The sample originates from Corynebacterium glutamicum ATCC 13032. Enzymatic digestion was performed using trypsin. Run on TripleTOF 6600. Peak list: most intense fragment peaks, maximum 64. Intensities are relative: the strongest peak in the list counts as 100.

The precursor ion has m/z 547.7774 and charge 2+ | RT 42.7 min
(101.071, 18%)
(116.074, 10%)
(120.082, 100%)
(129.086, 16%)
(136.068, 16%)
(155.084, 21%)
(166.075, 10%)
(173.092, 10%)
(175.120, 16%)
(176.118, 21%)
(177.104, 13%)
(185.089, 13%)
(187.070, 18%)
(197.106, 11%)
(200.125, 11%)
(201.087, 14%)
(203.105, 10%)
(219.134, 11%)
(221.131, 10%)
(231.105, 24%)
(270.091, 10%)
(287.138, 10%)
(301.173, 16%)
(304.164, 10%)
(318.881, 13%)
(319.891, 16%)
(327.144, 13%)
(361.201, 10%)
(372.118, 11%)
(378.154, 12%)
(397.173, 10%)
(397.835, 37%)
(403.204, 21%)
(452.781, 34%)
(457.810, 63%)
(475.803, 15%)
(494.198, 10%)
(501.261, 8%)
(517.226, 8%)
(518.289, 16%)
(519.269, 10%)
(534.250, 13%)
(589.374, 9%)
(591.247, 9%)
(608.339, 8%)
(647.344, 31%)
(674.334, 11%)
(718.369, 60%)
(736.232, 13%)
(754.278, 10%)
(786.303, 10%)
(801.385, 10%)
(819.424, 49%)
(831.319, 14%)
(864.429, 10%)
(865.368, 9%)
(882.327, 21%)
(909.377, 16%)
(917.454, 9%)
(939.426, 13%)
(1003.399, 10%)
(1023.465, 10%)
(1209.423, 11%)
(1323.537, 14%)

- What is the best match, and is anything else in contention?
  {"AGFTAELTER": "99%"}

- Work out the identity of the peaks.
  101.071  a2
120.082  imm(F)
175.120  y1
287.138  y2-NH3
304.164  y2
501.261  y4-NH3
518.289  y4
647.344  y5
718.369  y6
819.424  y7

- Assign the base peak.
  At m/z 120.082 the ion is imm(F), which denotes the immonium ion of phenylalanine.

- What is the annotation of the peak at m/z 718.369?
  The signal at m/z 718.369 is annotated y6: the last 6 residues (AELTER), charge 1+.

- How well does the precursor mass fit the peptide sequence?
  Theoretical m/z = 547.7775, thus error = -0.1 ppm.

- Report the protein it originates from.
  Lipid II isoglutaminyl synthase (glutamine-hydrolyzing) subunit GatD (gatD, Q8NTQ7), residues 137 to 146.